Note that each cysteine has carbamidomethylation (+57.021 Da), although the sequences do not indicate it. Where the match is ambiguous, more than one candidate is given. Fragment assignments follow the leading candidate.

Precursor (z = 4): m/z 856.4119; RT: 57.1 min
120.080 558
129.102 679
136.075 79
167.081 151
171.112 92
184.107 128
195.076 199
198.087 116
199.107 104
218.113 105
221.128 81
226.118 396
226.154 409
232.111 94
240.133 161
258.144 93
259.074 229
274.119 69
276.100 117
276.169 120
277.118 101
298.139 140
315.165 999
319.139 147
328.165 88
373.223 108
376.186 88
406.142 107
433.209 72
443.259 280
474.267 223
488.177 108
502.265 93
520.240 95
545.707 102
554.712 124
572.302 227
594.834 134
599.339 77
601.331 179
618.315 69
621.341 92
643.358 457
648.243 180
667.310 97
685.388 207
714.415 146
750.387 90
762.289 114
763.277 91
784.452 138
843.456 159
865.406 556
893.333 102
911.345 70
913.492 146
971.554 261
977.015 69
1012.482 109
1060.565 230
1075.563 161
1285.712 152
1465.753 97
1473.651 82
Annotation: 218.113 y2+ +QA | 315.165 y3+ +P | 443.259 y4+ +K | 572.302 y5+ +E | 685.388 y6+ +I | 784.452 y7+ +V | 913.492 y8+ +E | 1060.565 y9+ +F | 594.834 y10++ +K | 1285.712 y11+ +P | 643.358 y11++ | 1075.563 y18++ | 276.100 b2+ +QM[+15.9949] | 911.345 b8+ | 298.139 y3-NH3+ | 259.074 b2-NH3+ | 406.142 b3-NH3+ | 648.243 b6-NH3+ | 762.289 b7-H2O+ | 763.277 b7-NH3+ | 893.333 b8-H2O+ | 171.112 int(PT-CO) | 199.107 int(PT) | 226.118 int(PQ) | 226.154 int(PK) | 240.133 int(EK-H2O) | 258.144 int(EK) | 276.169 int(FK) | 277.118 int(FE) | 319.139 int(FGN) | 373.223 int(PKF) | 376.186 int(FEV) | 474.267 int(PTFK) | 502.265 int(PKFE) | 520.240 int(KFED) | 601.331 int(PKFEV) | 621.341 int(PTFKF) | 714.415 int(PKFEVI) | 120.080 immonium F
Proposed peptide: QM[+15.9949]FGNADMNTFPTFKFEDPKFEVIEKPQA [0.90]
Taxon: Homo sapiens
Observed mass: 3421.618 Da
Stretches of unproven order: Q1-M2, F3-M8, N9-F11, P12-D18, Q28-A29

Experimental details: In terms of species, the sample is from Homo sapiens. Recorded for this sample: clinical group: histologically normal; time: fetal; material: liver; extract: basic reversed-phase peptide fractionation; method: basic reversed-phase fractionation, LTQ Orbitrap Elite; fraction: 01. Fragmentation was done with HCD.